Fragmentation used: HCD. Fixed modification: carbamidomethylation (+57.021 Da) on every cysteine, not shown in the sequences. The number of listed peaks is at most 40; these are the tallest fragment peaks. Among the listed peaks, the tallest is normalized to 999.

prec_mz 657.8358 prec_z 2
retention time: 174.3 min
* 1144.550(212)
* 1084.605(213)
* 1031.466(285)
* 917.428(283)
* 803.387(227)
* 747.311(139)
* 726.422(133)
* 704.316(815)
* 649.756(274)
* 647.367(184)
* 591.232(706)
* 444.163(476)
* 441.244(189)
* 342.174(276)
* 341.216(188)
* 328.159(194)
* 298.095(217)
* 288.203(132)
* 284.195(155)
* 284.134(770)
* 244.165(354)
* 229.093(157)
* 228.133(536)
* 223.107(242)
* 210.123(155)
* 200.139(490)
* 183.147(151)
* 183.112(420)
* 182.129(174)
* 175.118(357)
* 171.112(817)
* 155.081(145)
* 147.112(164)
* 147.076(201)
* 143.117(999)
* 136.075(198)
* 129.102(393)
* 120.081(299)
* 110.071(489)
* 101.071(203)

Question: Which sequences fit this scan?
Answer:
1. AVLNNVIFCHQ, probability 99%

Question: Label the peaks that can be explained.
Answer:
- 101.071: Q immonium
- 110.071: H immonium
- 120.081: F immonium
- 143.117: a2
- 147.076: y1
- 171.112: b2
- 200.139: internal LN-CO
- 228.133: internal LN
- 229.093: internal NN
- 284.134: y2
- 284.195: b3
- 298.095: internal CH
- 328.159: internal NNV
- 342.174: internal LNN
- 441.244: internal VLNN
- 444.163: y3
- 591.232: y4
- 704.316: y5
- 803.387: y6
- 917.428: y7
- 1031.466: y8
- 1144.550: y9